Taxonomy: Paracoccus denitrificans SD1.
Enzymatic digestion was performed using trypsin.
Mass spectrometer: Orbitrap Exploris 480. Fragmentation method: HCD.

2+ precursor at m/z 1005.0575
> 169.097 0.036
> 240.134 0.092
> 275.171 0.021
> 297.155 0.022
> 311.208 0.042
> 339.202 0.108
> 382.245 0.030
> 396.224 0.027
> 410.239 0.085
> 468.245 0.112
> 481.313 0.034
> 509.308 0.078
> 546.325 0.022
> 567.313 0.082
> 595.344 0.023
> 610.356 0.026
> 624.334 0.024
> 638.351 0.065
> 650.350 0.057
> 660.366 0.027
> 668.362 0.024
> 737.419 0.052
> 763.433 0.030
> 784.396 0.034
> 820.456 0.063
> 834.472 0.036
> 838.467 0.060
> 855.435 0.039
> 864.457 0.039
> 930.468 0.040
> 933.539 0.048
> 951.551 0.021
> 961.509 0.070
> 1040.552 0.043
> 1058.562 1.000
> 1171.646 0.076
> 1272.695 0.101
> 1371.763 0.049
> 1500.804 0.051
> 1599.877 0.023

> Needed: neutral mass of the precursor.
In daltons, 2008.100, from (m/z − 1.00728) × 2.

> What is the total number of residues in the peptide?
Number of residues: 21.

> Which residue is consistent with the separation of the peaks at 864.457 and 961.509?
Observed 97.052, residue mass 97.053, matched to proline (P).

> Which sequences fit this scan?
GLPAAVEVTLPPGFNTGLAGK, very strong, 99%

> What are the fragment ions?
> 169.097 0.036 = int PA
> 240.134 0.092 = int PAA
> 275.171 0.021 = y3
> 297.155 0.022 = unassigned
> 311.208 0.042 = a4
> 339.202 0.108 = b4
> 382.245 0.030 = a5
> 396.224 0.027 = unassigned
> 410.239 0.085 = b5
> 468.245 0.112 = int PAAVE
> 481.313 0.034 = a6
> 509.308 0.078 = b6
> 546.325 0.022 = y6
> 567.313 0.082 = int PAAVEV
> 595.344 0.023 = unassigned
> 610.356 0.026 = a7
> 624.334 0.024 = unassigned
> 638.351 0.065 = b7
> 650.350 0.057 = unassigned
> 660.366 0.027 = y7
> 668.362 0.024 = unassigned
> 737.419 0.052 = b8
> 763.433 0.030 = unassigned
> 784.396 0.034 = unassigned
> 820.456 0.063 = b9-18
> 834.472 0.036 = unassigned
> 838.467 0.060 = b9
> 855.435 0.039 = unassigned
> 864.457 0.039 = y9
> 930.468 0.040 = unassigned
> 933.539 0.048 = b10-18
> 951.551 0.021 = b10
> 961.509 0.070 = y10
> 1040.552 0.043 = y11-18
> 1058.562 1.000 = y11
> 1171.646 0.076 = y12
> 1272.695 0.101 = y13
> 1371.763 0.049 = y14
> 1500.804 0.051 = y15
> 1599.877 0.023 = y16

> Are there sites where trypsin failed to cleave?
Zero.